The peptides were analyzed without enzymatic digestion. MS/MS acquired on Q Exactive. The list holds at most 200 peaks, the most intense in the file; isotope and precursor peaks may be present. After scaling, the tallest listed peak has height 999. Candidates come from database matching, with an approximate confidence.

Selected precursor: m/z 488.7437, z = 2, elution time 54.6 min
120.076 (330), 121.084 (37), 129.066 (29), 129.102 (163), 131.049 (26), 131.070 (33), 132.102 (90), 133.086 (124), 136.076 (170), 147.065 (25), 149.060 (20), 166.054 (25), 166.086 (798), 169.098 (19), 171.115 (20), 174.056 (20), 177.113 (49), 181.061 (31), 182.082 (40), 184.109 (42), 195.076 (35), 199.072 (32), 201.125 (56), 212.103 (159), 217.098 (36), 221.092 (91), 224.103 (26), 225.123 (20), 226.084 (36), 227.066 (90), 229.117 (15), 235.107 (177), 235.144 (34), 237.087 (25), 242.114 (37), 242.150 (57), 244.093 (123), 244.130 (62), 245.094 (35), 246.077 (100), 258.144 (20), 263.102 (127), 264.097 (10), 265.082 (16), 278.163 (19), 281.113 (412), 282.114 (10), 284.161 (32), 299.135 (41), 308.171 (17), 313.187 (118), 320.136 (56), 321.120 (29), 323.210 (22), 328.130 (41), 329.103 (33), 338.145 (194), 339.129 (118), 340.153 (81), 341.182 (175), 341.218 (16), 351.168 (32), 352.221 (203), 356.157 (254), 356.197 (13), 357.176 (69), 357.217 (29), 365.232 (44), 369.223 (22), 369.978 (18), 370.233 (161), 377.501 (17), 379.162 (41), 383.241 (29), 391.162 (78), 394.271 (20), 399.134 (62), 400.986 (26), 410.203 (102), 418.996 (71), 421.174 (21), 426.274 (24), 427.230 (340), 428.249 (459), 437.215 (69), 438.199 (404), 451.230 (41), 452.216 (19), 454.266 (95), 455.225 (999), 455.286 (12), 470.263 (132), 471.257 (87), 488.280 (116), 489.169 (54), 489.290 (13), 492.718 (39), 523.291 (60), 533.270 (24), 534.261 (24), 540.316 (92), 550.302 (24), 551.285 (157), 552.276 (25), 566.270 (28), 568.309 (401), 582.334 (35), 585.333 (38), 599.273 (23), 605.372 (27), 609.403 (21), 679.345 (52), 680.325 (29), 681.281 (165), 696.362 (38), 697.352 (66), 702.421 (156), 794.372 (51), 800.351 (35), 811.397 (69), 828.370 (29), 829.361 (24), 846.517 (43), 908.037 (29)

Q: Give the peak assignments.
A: 166.086 is y1, 281.113 is y2, 212.103 is b2, 299.135 is b3, 356.157 is b4, 455.225 is b5, 568.309 is b6, 696.362 is b7, 811.397 is b8, 263.102 is y2-H2O, 391.162 is y3-H2O, 195.076 is b2-NH3, 338.145 is b4-H2O, 339.129 is b4-NH3, 437.215 is b5-H2O, 438.199 is b5-NH3, 550.302 is b6-H2O, 551.285 is b6-NH3, 679.345 is b7-NH3, 794.372 is b8-NH3, 184.109 is a2, 427.230 is a5, 540.316 is a6, 224.103 is internal PSG-H2O, 242.114 is internal PSG, 242.150 is internal IQ, 244.093 is internal QD, 244.130 is internal SGV, 341.182 is internal PSGV, 341.218 is internal VIQ, 357.176 is internal IQD, 454.266 is internal PSGVI, 245.094 is internal QD isotope, 282.114 is y2 isotope

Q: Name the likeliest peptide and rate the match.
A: NPSGVIQDF
P(correct): 0.99
Runners-up: none in contention

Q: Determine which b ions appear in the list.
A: b2, b3, b4, b5, b6, b7 and b8.

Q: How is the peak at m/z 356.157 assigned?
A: The signal at m/z 356.157 is annotated b4: the first 4 residues (NPSG), charge 1+.

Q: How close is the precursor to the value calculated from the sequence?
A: +6.8 ppm, based on a calculated m/z of 488.7404.